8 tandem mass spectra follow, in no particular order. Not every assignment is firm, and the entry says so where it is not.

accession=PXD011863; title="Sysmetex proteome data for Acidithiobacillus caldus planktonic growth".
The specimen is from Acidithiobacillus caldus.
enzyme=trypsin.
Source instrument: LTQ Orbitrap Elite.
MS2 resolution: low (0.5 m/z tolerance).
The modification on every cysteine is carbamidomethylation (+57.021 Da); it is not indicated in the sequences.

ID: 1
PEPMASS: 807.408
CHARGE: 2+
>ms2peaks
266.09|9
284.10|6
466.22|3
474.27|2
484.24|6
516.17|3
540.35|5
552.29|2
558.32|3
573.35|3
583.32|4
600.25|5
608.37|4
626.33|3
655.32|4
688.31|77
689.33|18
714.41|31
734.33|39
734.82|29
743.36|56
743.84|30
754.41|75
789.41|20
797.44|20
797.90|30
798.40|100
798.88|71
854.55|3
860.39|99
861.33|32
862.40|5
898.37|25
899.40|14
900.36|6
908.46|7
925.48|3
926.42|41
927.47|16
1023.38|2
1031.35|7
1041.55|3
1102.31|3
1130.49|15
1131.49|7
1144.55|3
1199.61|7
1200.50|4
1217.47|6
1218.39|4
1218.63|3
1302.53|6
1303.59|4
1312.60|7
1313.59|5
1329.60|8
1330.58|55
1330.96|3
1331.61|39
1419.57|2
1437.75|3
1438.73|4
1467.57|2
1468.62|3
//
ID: MVSRVDGN[Deamidated]GNVSIHK (prob. 99%)
Molecular formula: C66H112N22O23S
Monoisotopic mass: 1612.7991 Da
Matched intensity: 59%
Observed mass: 1612.801 Da
Order taken from the database: M1-R4, G7-N8, G9-N10
What each peak is:
| m/z | ion |
|---|---|
| 284.10 | y2+ |
| 484.24 | y4+ |
| 583.32 | y5+ |
| 754.41 | y7+ |
| 926.42 | y9+ |
| 1041.55 | y10+ |
| 474.27 | b4+ |
| 573.35 | b5+ |
| 688.31 | b6+ |
| 860.39 | b8+ |
| 1031.35 | b10+ |
| 1130.49 | b11+ |
| 1217.47 | b12+ |
| 1330.58 | b13+ |
| 1467.57 | b14+ |
| 734.33 | b14++ |
| 266.09 | y2-H2O+ |
| 466.22 | y4-H2O+ |
| 908.46 | y9-H2O+ |
| 1023.38 | y10-H2O+ |
| 1199.61 | b12-H2O+ |
| 1312.60 | b13-H2O+ |
| 798.40 | prec-H2O++ |
| 689.33 | b6+ isotope |
| 861.33 | b8+ isotope |
| 927.47 | y9+ isotope |
| 1131.49 | b11+ isotope |
| 1218.39 | b12+ isotope |

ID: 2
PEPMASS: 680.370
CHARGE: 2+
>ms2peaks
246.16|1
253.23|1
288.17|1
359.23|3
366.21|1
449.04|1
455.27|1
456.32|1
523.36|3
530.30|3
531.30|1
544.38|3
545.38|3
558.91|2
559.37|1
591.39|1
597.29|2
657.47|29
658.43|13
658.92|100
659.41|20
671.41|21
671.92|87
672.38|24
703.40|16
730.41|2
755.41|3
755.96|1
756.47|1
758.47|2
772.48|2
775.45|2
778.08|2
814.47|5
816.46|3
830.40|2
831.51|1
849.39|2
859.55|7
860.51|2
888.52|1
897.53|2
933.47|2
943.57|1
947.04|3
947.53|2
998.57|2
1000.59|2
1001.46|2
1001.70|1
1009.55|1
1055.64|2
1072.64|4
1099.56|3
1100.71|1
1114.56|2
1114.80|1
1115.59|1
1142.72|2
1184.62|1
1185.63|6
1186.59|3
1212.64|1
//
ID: [Carbamyl]-TVTRSDLANAIR (prob. 85%)
Molecular formula: C55H98N20O20
Monoisotopic mass: 1358.7266 Da
Matched intensity: 26%
Protein's organism: Acidithiobacillus caldus
Observed mass: 1358.725 Da
Order taken from the database: T1-V2, T3-D6, A8-N9
What each peak is:
| m/z | ion |
|---|---|
| 359.23 | y3+ |
| 544.38 | y5+ |
| 657.47 | y6+ |
| 558.91 | y10++ |
| 703.40 | b6+ |
| 816.46 | b7+ |
| 1072.64 | b10+ |
| 1185.63 | b11+ |
| 755.41 | y7-NH3+ |
| 1099.56 | y10-NH3+ |
| 671.41 | prec-H2O++ |
| 658.43 | y6+ isotope |
| 1100.71 | y10-NH3+ isotope |
| 1186.59 | b11+ isotope |

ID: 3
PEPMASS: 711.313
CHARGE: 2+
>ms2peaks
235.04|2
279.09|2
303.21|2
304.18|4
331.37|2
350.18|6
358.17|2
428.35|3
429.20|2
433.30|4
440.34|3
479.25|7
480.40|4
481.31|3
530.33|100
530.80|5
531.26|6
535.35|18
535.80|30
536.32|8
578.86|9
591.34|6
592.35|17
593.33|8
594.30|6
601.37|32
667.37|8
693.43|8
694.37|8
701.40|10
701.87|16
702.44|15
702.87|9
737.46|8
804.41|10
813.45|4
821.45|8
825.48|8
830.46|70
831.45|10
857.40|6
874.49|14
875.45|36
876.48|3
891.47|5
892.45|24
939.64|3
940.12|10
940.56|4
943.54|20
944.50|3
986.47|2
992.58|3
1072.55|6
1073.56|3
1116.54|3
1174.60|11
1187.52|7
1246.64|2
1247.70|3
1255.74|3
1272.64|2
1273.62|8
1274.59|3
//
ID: AYDQ[Deamidated]IDNAPEER (prob. 99%)
Molecular formula: C59H88N16O25
Monoisotopic mass: 1420.6107 Da
Matched intensity: 62%
Protein's organism: Acidithiobacillus caldus
Observed mass: 1420.611 Da
Order taken from the database: A1-Y2, D6-N7
What each peak is:
| m/z | ion |
|---|---|
| 304.18 | y2+ |
| 433.30 | y3+ |
| 530.33 | y4+ |
| 601.37 | y5+ |
| 830.46 | y7+ |
| 943.54 | y8+ |
| 1072.55 | y9+ |
| 1187.52 | y10+ |
| 350.18 | b3+ |
| 479.25 | b4+ |
| 592.35 | b5+ |
| 821.45 | b7+ |
| 892.45 | b8+ |
| 1247.70 | b11+ |
| 813.45 | y7-NH3+ |
| 804.41 | b7-NH3+ |
| 874.49 | b8-H2O+ |
| 875.45 | b8-NH3+ |
| 702.44 | prec-H2O++ |
| 593.33 | b5+ isotope |
| 831.45 | y7+ isotope |
| 876.48 | b8-NH3+ isotope |
| 944.50 | y8+ isotope |
| 1073.56 | y9+ isotope |

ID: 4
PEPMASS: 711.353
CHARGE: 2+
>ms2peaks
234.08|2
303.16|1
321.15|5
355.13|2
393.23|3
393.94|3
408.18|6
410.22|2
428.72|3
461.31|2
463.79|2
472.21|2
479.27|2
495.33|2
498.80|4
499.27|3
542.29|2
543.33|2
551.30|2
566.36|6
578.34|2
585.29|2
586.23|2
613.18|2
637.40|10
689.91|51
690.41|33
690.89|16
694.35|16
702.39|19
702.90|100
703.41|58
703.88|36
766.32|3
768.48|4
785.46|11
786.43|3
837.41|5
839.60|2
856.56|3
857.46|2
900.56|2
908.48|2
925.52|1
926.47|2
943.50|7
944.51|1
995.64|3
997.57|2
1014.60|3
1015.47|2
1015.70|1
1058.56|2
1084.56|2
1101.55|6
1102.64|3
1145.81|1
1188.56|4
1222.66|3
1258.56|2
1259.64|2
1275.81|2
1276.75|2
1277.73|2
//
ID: [Carbamyl]-RVGASAAEASASSSK (prob. 85%)
Molecular formula: C55H96N20O24
Monoisotopic mass: 1420.6906 Da
Matched intensity: 25%
Protein's organism: Acidithiobacillus caldus
Observed mass: 1420.691 Da
Order taken from the database: V2-A4, S14-K15
What each peak is:
| m/z | ion |
|---|---|
| 321.15 | y3+ |
| 408.18 | y4+ |
| 479.27 | y5+ |
| 566.36 | y6+ |
| 637.40 | y7+ |
| 766.32 | y8+ |
| 837.41 | y9+ |
| 908.48 | y10+ |
| 995.64 | y11+ |
| 1222.66 | y14+ |
| 785.46 | b8+ |
| 393.23 | b8++ |
| 856.56 | b9+ |
| 943.50 | b10+ |
| 1014.60 | b11+ |
| 1101.55 | b12+ |
| 1188.56 | b13+ |
| 461.31 | y5-H2O+ |
| 768.48 | b8-NH3+ |
| 925.52 | b10-H2O+ |
| 1258.56 | b14-NH3+ |
| 702.39 | prec-H2O++ |
| 786.43 | b8+ isotope |
| 857.46 | b9+ isotope |
| 944.51 | b10+ isotope |
| 1015.47 | b11+ isotope |
| 1102.64 | b12+ isotope |
| 1259.64 | b14-NH3+ isotope |

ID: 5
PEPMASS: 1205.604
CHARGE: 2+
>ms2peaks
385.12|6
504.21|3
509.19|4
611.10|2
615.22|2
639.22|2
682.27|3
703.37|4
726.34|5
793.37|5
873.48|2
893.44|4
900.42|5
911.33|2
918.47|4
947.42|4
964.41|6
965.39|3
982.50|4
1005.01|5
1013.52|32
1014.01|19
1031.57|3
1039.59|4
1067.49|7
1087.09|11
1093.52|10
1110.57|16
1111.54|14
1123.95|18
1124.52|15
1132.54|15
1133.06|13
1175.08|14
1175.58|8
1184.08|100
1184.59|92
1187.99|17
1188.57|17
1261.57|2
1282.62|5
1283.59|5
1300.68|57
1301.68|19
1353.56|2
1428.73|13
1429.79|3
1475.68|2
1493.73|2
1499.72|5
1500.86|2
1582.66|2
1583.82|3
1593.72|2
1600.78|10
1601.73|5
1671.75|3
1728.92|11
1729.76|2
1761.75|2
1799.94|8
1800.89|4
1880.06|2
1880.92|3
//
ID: [Carbamyl]-GHFPEAGATAKPATLTNAQLEDK (prob. 85%)
Molecular formula: C104H164N30O36
Monoisotopic mass: 2409.1925 Da
Matched intensity: 44%
Protein's organism: Acidithiobacillus caldus
Observed mass: 2409.193 Da
Order taken from the database: G1-H2, P4-E5, P12-A13, A18-Q19, L20-K23
What each peak is:
| m/z | ion |
|---|---|
| 504.21 | y4+ |
| 703.37 | y6+ |
| 918.47 | y8+ |
| 1031.57 | y9+ |
| 1132.54 | y10+ |
| 1300.68 | y12+ |
| 1428.73 | y13+ |
| 1499.72 | y14+ |
| 1600.78 | y15+ |
| 1671.75 | y16+ |
| 1728.92 | y17+ |
| 1799.94 | y18+ |
| 1013.52 | y20++ |
| 1087.09 | y21++ |
| 385.12 | b3+ |
| 682.27 | b6+ |
| 911.33 | b9+ |
| 982.50 | b10+ |
| 1110.57 | b11+ |
| 1593.72 | b16+ |
| 615.22 | y5-NH3+ |
| 1282.62 | y12-H2O+ |
| 1283.59 | y12-NH3+ |
| 1583.82 | y15-NH3+ |
| 793.37 | b8-NH3+ |
| 893.44 | b9-H2O+ |
| 964.41 | b10-H2O+ |
| 1093.52 | b11-NH3+ |
| 1261.57 | b13-NH3+ |
| 1475.68 | b15-NH3+ |
| 965.39 | b10-H2O+ isotope |
| 1301.68 | y12+ isotope |
| 1429.79 | y13+ isotope |
| 1500.86 | y14+ isotope |
| 1601.73 | y15+ isotope |
| 1729.76 | y17+ isotope |
| 1800.89 | y18+ isotope |

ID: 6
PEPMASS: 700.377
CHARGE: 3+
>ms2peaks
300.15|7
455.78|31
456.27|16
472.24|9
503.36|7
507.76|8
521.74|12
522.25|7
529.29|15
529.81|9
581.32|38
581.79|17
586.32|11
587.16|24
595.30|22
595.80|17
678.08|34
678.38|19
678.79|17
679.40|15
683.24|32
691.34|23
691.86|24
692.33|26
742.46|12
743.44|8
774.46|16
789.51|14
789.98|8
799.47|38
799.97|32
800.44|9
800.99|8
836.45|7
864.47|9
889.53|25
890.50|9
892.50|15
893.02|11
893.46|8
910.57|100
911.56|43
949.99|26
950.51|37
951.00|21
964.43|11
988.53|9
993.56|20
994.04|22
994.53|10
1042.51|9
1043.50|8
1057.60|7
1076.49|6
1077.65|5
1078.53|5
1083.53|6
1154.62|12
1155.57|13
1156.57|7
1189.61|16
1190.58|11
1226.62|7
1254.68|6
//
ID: ISN[Deamidated]GEGVERVFPAQSPALVK (prob. 70%)
Observed mass: 2098.109 Da
What each peak is:
| m/z | ion |
|---|---|
| 742.46 | y7+ |
| 910.57 | y9+ |
| 455.78 | y9++ |
| 1057.60 | y10+ |
| 529.29 | y10++ |
| 799.47 | y15++ |
| 864.47 | y16++ |
| 949.99 | y18++ |
| 993.56 | y19++ |
| 472.24 | b9++ |
| 1042.51 | b10+ |
| 521.74 | b10++ |
| 1189.61 | b11+ |
| 595.30 | b11++ |
| 586.32 | b11-H2O++ |
| 892.50 | y17++ or y9-H2O+ |
| 911.56 | y9+ isotope |
| 1043.50 | b10+ isotope |
| 1190.58 | b11+ isotope |

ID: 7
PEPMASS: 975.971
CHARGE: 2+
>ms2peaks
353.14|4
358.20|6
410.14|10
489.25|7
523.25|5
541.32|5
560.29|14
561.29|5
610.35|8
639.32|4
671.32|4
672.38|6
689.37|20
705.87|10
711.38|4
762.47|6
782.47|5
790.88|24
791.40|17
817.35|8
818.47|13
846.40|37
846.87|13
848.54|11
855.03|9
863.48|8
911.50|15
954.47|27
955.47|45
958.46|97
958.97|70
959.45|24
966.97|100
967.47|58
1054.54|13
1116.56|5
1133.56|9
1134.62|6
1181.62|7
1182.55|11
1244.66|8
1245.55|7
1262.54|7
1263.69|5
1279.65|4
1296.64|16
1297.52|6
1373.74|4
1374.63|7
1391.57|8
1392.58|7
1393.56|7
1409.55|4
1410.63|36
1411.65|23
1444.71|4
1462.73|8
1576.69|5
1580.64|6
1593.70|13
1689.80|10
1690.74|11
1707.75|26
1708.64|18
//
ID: ELQGLNNQVHQ[Deamidated]EAMNPK (prob. 80%); else ELQGLNNQ[Deamidated]VHQEAMNPK (prob. 10%)
The site of the modification is ambiguous.
Observed mass: 1949.927 Da
What each peak is, taking the likeliest candidate:
| m/z | ion |
|---|---|
| 358.20 | y3+ |
| 489.25 | y4+ |
| 560.29 | y5+ |
| 689.37 | y6+ |
| 818.47 | y7+ |
| 955.47 | y8+ |
| 1054.54 | y9+ |
| 1182.55 | y10+ |
| 1296.64 | y11+ |
| 1410.63 | y12+ |
| 705.87 | y12++ |
| 762.47 | y13++ |
| 1580.64 | y14+ |
| 790.88 | y14++ |
| 855.03 | y15++ |
| 911.50 | y16++ |
| 541.32 | b5+ |
| 1133.56 | b10+ |
| 1262.54 | b11+ |
| 1391.57 | b12+ |
| 1462.73 | b13+ |
| 1593.70 | b14+ |
| 1707.75 | b15+ |
| 671.32 | y6-H2O+ |
| 672.38 | y6-NH3+ |
| 1279.65 | y11-NH3+ |
| 353.14 | b3-H2O+ |
| 410.14 | b4-H2O+ |
| 523.25 | b5-H2O+ |
| 1116.56 | b10-NH3+ |
| 1244.66 | b11-H2O+ |
| 1373.74 | b12-H2O+ |
| 1374.63 | b12-NH3+ |
| 1444.71 | b13-H2O+ |
| 1576.69 | b14-NH3+ |
| 1689.80 | b15-H2O+ |
| 1690.74 | b15-NH3+ |
| 966.97 | prec-H2O++ |
| 561.29 | y5+ isotope |
| 1134.62 | b10+ isotope |
| 1263.69 | b11+ isotope |
| 1297.52 | y11+ isotope |
| 1411.65 | y12+ isotope |
| 1708.64 | b15+ isotope |

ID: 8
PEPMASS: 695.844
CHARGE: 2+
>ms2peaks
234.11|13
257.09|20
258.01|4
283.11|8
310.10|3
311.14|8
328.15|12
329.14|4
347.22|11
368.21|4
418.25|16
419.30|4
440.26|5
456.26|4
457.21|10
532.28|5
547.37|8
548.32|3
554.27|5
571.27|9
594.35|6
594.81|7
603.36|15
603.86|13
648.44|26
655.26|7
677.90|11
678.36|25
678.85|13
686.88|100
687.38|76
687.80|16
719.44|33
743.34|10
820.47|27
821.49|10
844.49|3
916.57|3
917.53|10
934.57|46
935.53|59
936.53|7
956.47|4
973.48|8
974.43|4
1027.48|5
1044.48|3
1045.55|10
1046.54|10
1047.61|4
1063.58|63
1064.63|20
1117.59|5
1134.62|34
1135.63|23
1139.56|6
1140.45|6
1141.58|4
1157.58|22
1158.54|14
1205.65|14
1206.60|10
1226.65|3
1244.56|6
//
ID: ANAAQ[Deamidated]NTATEALSK (prob. 90%); else ANAAQN[Deamidated]TATEALSK (prob. 10%)
The site of the modification is ambiguous.
Molecular formula: C56H95N17O24
Monoisotopic mass: 1389.6736 Da
Matched intensity: 71%
Protein's organism: Acidithiobacillus caldus
Observed mass: 1389.673 Da
Order taken from the database: A1-N2
What each peak is, taking the likeliest candidate:
| m/z | ion |
|---|---|
| 234.11 | y2+ |
| 347.22 | y3+ |
| 418.25 | y4+ |
| 547.37 | y5+ |
| 648.44 | y6+ |
| 719.44 | y7+ |
| 820.47 | y8+ |
| 934.57 | y9+ |
| 1063.58 | y10+ |
| 532.28 | y10++ |
| 1134.62 | y11+ |
| 1205.65 | y12+ |
| 603.36 | y12++ |
| 257.09 | b3+ |
| 328.15 | b4+ |
| 457.21 | b5+ |
| 571.27 | b6+ |
| 743.34 | b8+ |
| 844.49 | b9+ |
| 973.48 | b10+ |
| 1044.48 | b11+ |
| 1157.58 | b12+ |
| 1244.56 | b13+ |
| 916.57 | y9-H2O+ |
| 917.53 | y9-NH3+ |
| 1045.55 | y10-H2O+ |
| 1117.59 | y11-NH3+ |
| 594.35 | y12-H2O++ |
| 310.10 | b4-H2O+ |
| 311.14 | b4-NH3+ |
| 440.26 | b5-NH3+ |
| 554.27 | b6-NH3+ |
| 655.26 | b7-NH3+ |
| 956.47 | b10-NH3+ |
| 1027.48 | b11-NH3+ |
| 1139.56 | b12-H2O+ |
| 1226.65 | b13-H2O+ |
| 686.88 | prec-H2O++ |
| 419.30 | y4+ isotope |
| 548.32 | y5+ isotope |
| 821.49 | y8+ isotope |
| 974.43 | b10+ isotope |
| 1064.63 | y10+ isotope |
| 1135.63 | y11+ isotope |
| 1158.54 | b12+ isotope |
| 1206.60 | y12+ isotope |